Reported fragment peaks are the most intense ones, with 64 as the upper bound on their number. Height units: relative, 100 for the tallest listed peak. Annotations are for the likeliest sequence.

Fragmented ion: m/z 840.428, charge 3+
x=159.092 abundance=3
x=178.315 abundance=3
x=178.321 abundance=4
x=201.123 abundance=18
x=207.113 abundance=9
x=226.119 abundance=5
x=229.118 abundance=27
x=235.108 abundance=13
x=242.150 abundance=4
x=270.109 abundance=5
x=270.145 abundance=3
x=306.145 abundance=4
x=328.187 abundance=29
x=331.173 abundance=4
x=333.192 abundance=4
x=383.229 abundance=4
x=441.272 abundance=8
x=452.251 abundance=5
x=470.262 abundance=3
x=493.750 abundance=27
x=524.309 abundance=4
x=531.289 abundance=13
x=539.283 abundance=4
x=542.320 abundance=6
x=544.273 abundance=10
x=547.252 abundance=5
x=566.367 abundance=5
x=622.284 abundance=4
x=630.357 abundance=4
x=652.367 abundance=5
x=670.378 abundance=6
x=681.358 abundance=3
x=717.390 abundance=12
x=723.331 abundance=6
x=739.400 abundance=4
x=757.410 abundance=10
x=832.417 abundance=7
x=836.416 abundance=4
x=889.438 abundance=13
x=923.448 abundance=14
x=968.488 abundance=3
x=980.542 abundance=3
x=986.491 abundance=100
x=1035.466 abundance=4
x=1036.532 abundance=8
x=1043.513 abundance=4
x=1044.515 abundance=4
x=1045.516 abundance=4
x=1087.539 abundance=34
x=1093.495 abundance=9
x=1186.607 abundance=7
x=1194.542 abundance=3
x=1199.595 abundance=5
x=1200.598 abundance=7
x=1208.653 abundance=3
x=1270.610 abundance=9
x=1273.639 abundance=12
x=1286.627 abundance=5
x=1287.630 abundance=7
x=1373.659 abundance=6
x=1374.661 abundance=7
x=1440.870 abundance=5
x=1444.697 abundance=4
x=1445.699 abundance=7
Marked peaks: -
Peptide call: not identified

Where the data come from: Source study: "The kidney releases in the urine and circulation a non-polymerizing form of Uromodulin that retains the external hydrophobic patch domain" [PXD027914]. Species sampled: Homo sapiens. Sample conditions: method: Orbitrap Fusion Lumos, trypsin digest, EThcD. The digestion used trypsin. Ion dissociation was performed by HCD.